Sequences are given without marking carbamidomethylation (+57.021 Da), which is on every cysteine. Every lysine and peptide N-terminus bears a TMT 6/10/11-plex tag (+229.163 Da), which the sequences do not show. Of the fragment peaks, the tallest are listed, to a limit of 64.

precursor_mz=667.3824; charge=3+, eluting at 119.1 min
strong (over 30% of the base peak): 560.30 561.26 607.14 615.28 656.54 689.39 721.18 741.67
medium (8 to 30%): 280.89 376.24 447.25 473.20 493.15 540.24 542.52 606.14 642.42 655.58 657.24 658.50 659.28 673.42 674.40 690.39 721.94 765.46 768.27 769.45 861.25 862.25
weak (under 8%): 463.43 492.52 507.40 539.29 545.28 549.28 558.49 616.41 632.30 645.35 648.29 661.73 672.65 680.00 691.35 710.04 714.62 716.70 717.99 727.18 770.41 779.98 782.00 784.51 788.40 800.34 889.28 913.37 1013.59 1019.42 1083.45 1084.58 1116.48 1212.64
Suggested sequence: GLSSVPEIAEVEPSK - 0.99
Elemental formula: C83[13C]8H152N18[15N]2O29
Calculated monoisotopic mass: 1999.1243 Da
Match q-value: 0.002
From protein: Microtubule-associated protein 2 (MAP2, P11137)
Protein positions: 1018-1032
Measured neutral mass: 1999.125 Da
Order taken from the database: G1-V5, P6-E10
Marked peaks: y(3)^2 (280.89), y(1) (376.24), y(2) (463.43), b(9)^2 or y(8)-H2O^2 (542.52), y(3) (560.30), y(3) iso1 (561.26), b(10)^2 (607.14), b(11)^2 (656.54), b(5) (673.42), y(4) (689.39), y(4) iso1 (690.39), b(12)^2 (721.18), y(5) (788.40), b(10) (1212.64)

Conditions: The sample comes from Homo sapiens. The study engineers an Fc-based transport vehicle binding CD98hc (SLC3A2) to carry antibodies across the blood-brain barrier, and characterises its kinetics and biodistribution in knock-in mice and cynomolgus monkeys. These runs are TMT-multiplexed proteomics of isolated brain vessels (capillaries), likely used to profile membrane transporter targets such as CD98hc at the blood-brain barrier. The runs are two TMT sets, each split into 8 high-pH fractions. The protease used was trypsin. Acquired on Orbitrap Fusion with CID. Fragments were measured at unit resolution, so match them within 0.5 m/z.